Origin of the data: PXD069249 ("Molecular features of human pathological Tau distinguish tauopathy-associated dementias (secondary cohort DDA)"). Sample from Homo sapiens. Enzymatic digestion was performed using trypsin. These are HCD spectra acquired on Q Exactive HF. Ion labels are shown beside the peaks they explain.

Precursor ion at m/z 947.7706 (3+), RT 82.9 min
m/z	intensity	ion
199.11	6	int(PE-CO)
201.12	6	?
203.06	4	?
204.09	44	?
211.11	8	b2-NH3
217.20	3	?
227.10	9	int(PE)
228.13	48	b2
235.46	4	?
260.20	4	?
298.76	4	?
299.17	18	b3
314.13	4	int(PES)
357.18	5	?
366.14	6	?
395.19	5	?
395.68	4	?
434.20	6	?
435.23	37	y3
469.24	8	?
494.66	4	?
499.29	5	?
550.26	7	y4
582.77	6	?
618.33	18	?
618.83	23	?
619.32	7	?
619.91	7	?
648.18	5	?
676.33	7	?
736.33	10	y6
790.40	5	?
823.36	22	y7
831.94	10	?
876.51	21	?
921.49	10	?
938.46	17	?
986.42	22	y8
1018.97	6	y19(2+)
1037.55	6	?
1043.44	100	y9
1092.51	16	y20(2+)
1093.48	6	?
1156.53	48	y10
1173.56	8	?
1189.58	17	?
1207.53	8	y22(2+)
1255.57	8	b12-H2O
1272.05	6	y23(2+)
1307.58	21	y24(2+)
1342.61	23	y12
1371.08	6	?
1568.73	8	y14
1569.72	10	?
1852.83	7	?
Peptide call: VQAEN(+0.98)DFGKGPEPESVIGYSGEDYPR
Match confidence: 0.90
Lower-ranked matches: VQAENDFGKGPEPESVIGYSGEDYPR as its M+1 isotope (prob. 0.05)
The extra dalton could be deamidation or an isotope peak.
Modifications: deamidation on N5 | Calculated monoisotopic mass: 2840.2777 Da | Error: +4.3 ppm | Explained intensity: 58% | Backbone bonds with an ion: 14 of 25 | From protein: Neurofascin (NFASC, O94856) | Residues: 801-826 | Species: Homo sapiens | Order taken from the database: V1-Q2, N5-D6, G8-E12, P13-E14, S15-V16, G21-E22, Y24-R26